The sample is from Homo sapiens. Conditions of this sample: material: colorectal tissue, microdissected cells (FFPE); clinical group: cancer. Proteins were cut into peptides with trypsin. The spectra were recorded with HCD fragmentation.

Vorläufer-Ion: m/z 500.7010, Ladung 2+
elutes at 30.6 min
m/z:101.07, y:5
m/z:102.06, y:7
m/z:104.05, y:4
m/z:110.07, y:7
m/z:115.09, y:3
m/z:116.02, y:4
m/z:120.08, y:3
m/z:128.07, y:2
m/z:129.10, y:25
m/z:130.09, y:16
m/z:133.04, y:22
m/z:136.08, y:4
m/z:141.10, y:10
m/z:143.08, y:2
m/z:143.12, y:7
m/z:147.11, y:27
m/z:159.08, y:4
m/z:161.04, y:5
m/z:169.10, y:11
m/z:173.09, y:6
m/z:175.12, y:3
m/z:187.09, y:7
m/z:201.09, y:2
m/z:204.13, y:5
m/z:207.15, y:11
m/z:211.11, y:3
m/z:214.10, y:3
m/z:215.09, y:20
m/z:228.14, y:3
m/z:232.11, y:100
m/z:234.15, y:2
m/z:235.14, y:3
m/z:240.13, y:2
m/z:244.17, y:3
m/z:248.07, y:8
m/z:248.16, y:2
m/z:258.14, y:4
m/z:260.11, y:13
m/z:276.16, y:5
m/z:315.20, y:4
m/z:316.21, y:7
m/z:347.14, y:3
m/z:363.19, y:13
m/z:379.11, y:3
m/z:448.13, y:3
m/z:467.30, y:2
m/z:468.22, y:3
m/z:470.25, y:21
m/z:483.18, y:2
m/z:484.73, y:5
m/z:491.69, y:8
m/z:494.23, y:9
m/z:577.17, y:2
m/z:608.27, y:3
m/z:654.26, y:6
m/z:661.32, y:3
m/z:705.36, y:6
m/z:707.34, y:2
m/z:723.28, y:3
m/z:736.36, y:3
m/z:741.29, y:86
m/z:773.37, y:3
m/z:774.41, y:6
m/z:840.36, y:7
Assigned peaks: 147.11 [y1]; 276.16 [y2]; 363.19 [y3]; 494.23 [y4]; 654.26 [y5]; 741.29 [y6]; 840.36 [y7]; 260.11 [b2]; 347.14 [b3]; 129.10 [y1-H2O]; 130.09 [y1-NH3]; 258.14 [y2-H2O]; 723.28 [y6-H2O]; 133.04 [a1]; 232.11 [a2]; 491.69 [parent-H2O²⁺]; 248.07 [internal SC[+57.0215]]; 379.11 [internal SC[+57.0215]M]; 102.06 [immonium E]; 104.05 [immonium M]
Matches:
- C[+57.0215]VSC[+57.0215]MSEK - 99%
Mods: carbamidomethylation on C1 and carbamidomethylation on C4; Elemental formula: C37H65N11O15S3; Calculated mass: 999.3824 Da; Share of listed intensity explained: 64%; Bond coverage: 7 of 7; Source protein: Nuclear pore complex protein Nup153 (NUP153, P49790); Organism: Homo sapiens; Precursor neutral mass: 999.387 Da; Residues whose order the peaks leave open: none